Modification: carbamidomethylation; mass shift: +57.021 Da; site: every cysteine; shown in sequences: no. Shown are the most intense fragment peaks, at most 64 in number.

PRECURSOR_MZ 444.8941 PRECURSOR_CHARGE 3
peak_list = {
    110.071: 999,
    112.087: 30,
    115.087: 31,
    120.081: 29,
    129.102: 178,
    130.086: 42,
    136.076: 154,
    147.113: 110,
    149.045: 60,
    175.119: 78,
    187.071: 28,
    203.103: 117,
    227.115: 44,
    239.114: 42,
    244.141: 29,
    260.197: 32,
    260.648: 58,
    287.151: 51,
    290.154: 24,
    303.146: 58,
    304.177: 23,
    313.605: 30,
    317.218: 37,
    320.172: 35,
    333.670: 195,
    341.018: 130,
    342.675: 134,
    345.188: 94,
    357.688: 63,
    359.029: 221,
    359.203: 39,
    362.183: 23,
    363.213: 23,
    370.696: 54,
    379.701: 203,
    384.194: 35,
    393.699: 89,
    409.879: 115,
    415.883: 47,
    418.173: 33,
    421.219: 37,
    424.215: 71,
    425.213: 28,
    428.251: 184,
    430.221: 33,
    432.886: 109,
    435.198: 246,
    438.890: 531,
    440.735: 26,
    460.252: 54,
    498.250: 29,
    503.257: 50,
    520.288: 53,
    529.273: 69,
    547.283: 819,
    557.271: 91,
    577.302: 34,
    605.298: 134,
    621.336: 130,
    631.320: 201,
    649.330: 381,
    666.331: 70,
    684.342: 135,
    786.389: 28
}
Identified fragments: 203.103 (y2 +PS), 359.203 (y3 +R), 547.283 (y5 +TS), 684.342 (y6 +H), 342.675 (y6++), 320.172 (b2 +YR), 435.198 (b3 +D), 649.330 (b5 +LT), 786.389 (b6 +H), 393.699 (b6++), 529.273 (y5-H2O), 666.331 (y6-H2O), 333.670 (y6-H2O++), 384.194 (y7-H2O++), 440.735 (y8-H2O++), 498.250 (y9-H2O++), 303.146 (b2-NH3), 418.173 (b3-NH3), 631.320 (b5-H2O), 557.271 (b9-NH3++), 621.336 (a5), 438.890 (parent-H2O+++), 239.114 (int TH), 244.141 (int SR), 345.188 (int TSR), 110.071 (imm H), 112.087 (imm R-NH3), 136.076 (imm Y)
Possible peptides: {"YRDLTHTSRPS": "98%"}
Modifications: none | Theoretical neutral mass: 1331.6582 Da | Intensity explained: 66% | Bond coverage: 6 of 10 | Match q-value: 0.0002 | Cleavage: one end was not made by the enzyme | Residues the ladder does not order: Y1-R2, L4-T5, T7-S8, P10-S11

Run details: Protease used: trypsin. Fragmentation: HCD; instrument: Orbitrap Exploris 480.